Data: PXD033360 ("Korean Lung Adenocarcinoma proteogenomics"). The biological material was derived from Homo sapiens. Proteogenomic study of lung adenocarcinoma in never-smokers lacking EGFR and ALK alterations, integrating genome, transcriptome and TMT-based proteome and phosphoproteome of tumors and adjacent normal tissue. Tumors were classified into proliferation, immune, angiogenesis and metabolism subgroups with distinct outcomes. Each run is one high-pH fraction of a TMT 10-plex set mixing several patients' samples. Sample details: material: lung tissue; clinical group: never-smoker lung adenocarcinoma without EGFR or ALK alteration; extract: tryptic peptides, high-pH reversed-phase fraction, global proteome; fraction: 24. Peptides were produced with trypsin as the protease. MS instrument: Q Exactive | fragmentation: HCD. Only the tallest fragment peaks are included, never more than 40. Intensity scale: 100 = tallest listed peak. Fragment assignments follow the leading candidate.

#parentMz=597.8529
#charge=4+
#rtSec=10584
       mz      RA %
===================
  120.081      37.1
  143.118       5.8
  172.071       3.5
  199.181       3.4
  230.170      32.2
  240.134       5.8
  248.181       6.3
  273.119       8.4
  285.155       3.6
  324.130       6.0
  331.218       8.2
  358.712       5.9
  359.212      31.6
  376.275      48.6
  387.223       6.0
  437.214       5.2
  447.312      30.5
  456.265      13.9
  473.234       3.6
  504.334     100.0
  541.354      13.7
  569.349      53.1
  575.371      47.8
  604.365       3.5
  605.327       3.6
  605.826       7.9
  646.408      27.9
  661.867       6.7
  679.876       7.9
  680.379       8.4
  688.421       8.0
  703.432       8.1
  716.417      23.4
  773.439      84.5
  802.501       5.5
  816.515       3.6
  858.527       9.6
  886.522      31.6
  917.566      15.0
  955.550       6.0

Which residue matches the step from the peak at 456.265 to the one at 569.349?
gap=113.084; residue=leucine or isoleucine (L/I); residue mass=113.084

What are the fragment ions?
y1 at 376.275 | y2 at 447.312 | y3 at 504.334 | y4 at 575.371 | y5 at 646.408 | y7 at 816.515 | y8 at 917.566 | b1 at 359.212 | b2 at 456.265 | b3 at 569.349 | b4 at 716.417 | b5 at 773.439 | b6 at 886.522 | b7-H2O at 955.550 | a1 at 331.218 | a3 at 541.354 | a4 at 688.421 | a6 at 858.527 | internal-GN at 172.071 | internal-TGN at 273.119 | internal-GNL at 285.155 | imm. F at 120.081 | whole tag at 230.170

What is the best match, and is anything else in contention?
[+229.1629]-EPLFGISTGNLITGLAAGAK[+229.1629]
Match confidence: high, 99%
Alternatives: n/a

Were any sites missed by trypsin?
Count: 0.

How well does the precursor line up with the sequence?
That is an error of -0.2 ppm, since the calculated m/z is 597.8530.